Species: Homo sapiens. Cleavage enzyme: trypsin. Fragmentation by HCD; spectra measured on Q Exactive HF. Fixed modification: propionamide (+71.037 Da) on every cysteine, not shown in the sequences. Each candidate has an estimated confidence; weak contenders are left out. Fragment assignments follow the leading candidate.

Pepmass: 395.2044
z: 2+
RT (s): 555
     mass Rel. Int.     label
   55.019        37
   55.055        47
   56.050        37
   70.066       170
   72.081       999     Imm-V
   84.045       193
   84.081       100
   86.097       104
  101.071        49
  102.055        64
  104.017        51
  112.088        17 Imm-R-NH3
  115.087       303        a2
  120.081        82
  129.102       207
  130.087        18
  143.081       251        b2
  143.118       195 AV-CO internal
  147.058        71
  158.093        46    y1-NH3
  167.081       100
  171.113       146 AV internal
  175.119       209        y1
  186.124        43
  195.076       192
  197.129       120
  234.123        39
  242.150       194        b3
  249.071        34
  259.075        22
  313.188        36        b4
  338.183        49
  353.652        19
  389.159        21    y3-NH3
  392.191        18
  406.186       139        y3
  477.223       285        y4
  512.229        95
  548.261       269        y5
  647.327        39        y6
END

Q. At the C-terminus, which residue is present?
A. It is arginine (R).

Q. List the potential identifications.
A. AAVAAGCR (0.99)

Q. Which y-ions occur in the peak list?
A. y1, y3, y4, y5 and y6.